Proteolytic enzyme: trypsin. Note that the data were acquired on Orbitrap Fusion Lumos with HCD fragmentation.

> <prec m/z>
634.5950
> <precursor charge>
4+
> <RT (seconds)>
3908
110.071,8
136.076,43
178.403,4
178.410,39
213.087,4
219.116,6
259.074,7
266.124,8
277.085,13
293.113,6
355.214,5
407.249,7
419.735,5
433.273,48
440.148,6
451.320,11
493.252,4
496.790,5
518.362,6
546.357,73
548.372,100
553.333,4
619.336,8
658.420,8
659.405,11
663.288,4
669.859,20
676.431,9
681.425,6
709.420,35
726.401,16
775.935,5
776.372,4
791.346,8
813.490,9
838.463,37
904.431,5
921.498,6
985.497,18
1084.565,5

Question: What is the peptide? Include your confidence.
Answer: [TMTpro]-QLYEM[Oxidation]VLTYNFHQPK[TMTpro], 99%

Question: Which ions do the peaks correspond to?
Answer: 548.372 -> y2; 546.357 -> b2; 433.273 -> b1; 136.076 -> Imm-Y; 838.463 -> b4; 709.420 -> b3; 669.859 -> y8++; 985.497 -> b5; 726.401 -> y9++; 277.085 -> internal EM[Oxidation]; 451.320 -> y1; 659.405 -> y3-NH3; 676.431 -> y3; 813.490 -> y4; 110.071 -> Imm-H; 658.420 -> y3-H2O; 619.336 -> y7++; 266.124 -> internal HQ; 259.074 -> internal EM[Oxidation]-H2O; 407.249 -> y4++; 293.113 -> internal YE; 921.498 -> b5-CH4SO; 518.362 -> a2; 681.425 -> a3; 440.148 -> internal YEM[Oxidation]; 775.935 -> y10++; 1084.565 -> b6

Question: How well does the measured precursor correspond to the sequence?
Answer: Referenced to the computed m/z of 634.5945, the error is +0.8 ppm.